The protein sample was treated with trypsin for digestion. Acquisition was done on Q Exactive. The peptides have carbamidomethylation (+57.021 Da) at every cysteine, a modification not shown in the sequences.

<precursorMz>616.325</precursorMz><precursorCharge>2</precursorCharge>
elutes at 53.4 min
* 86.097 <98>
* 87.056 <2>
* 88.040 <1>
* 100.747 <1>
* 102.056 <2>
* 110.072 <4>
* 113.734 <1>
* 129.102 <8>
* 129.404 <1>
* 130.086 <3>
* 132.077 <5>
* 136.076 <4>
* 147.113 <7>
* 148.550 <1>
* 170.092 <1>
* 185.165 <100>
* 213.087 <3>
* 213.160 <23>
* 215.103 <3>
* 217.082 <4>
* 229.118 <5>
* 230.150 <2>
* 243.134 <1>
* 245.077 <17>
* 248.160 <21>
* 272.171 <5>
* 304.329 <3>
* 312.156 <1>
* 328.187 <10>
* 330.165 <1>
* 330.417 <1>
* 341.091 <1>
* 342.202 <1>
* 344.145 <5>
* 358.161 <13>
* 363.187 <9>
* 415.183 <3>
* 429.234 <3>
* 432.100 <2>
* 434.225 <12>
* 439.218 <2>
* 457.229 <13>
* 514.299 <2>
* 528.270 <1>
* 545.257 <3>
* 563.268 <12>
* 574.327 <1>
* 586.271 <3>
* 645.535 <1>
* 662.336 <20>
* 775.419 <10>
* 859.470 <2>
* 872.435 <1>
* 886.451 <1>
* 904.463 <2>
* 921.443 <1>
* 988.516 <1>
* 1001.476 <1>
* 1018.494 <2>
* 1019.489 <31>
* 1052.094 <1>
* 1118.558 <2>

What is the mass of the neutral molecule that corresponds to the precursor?
1230.635 Da, where the mass equals 2 times (m/z − 1.00728).

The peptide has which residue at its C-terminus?
Lysine, symbol K.

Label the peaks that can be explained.
- 147.113: y1 +K
- 248.160: y2 +T
- 363.187: y3 +D
- 434.225: y4 +A
- 563.268: y5 +E
- 662.336: y6 +V
- 775.419: y7 +I
- 904.463: y8 +E
- 1019.489: y9 +D
- 1118.558: y10 +V
- 213.160: b2 +LV
- 328.187: b3 +D
- 457.229: b4 +E
- 129.102: y1-H2O
- 130.086: y1-NH3
- 230.150: y2-H2O
- 545.257: y5-H2O
- 886.451: y8-H2O
- 1001.476: y9-H2O
- 439.218: b4-H2O
- 185.165: a2
- 429.234: a4
- 215.103: internal VD
- 217.082: internal DT
- 229.118: internal VE
- 243.134: internal EI
- 245.077: internal DE
- 342.202: internal EIV
- 344.145: internal VDE
- 358.161: internal DEI
- 415.183: internal VEAD
- 86.097: immonium L/I
- 88.040: immonium D
- 102.056: immonium E

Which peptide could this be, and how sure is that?
#1 LVDEIVEADTK (firm)